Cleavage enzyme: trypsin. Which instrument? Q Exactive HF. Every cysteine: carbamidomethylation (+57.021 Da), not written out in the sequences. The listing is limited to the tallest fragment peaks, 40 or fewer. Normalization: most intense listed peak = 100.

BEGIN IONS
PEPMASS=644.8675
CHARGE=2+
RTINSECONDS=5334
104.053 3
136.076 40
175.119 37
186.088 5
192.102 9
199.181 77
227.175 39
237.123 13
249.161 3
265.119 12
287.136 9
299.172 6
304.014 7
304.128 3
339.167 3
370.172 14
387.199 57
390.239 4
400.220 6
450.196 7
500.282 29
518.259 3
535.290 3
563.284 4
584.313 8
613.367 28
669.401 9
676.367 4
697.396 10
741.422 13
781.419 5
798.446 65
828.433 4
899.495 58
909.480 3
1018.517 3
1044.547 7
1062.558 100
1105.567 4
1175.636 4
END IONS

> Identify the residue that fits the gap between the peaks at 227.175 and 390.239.
Here the gap is 163.064, a match for tyrosine (Y) with its residue mass of 163.063.

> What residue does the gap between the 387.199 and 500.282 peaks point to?
Peak-to-peak difference 113.083; matches leucine or isoleucine (L/I), residue mass 113.084.

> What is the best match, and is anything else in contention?
LIYTGQIIPDR
Confidence in the match: 99%

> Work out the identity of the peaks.
* 136.076 = immonium Y
* 175.119 = y1
* 186.088 = internal GQ
* 199.181 = a2
* 227.175 = b2
* 237.123 = internal YT-CO
* 265.119 = internal YT
* 287.136 = internal TGQ
* 299.172 = internal GQI
* 370.172 = y3-NH3
* 387.199 = y3
* 390.239 = b3
* 400.220 = internal TGQI
* 450.196 = internal YTGQ
* 500.282 = y4
* 613.367 = y5
* 676.367 = b6
* 741.422 = y6
* 781.419 = y7-NH3
* 798.446 = y7
* 899.495 = y8
* 1044.547 = y9-H2O
* 1062.558 = y9
* 1175.636 = y10

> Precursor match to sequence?
The mass error is +1.4 ppm, as the calculated m/z is 644.8666.

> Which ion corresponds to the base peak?
m/z: 1062.558 | Ion: y9 | Description: the last 9 residues (YTGQIIPDR), charge 1+